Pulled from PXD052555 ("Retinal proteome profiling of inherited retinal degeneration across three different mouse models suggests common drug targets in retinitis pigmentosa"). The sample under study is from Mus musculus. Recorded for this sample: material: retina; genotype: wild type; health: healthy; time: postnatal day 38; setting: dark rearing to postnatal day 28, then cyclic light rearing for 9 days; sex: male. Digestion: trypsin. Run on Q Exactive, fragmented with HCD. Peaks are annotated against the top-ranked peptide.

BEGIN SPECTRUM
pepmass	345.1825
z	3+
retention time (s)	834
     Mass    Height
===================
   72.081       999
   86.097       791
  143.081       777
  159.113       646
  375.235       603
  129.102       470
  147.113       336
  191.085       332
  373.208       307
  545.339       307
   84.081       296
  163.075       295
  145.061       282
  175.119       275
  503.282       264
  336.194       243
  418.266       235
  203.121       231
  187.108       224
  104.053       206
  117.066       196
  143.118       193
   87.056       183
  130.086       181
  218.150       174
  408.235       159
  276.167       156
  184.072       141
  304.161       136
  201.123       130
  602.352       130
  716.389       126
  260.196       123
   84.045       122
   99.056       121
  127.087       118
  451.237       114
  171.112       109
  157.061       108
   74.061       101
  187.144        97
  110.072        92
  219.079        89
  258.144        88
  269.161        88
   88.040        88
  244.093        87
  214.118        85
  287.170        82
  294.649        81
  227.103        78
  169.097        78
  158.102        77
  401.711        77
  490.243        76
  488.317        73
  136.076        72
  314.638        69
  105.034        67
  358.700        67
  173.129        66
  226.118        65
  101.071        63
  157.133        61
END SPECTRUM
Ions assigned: 147.113 (y1), 74.061 (y1 2+), 373.208 (y3), 187.108 (y3 2+), 602.352 (y5), 716.389 (y6), 358.700 (y6 2+), 408.235 (y7 2+), 219.079 (b2), 129.102 (y1-H2O), 130.086 (y1-NH3), 258.144 (y2-H2O), 191.085 (a2), 72.081 (imm. V), 84.045 (imm. E-H2O), 84.081 (imm. K-NH3), 87.056 (imm. N), 104.053 (imm. M)
Peptide call: SMVNTKPEK
Match probability: 99%
PTMs: none; Elemental formula: C43H76N12O15S; Calculated monoisotopic mass: 1032.5274 Da; Precursor error: -1.7 ppm; Explained intensity: 34%; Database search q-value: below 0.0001; Taxon: Mus musculus; Precursor neutral mass: 1032.526 Da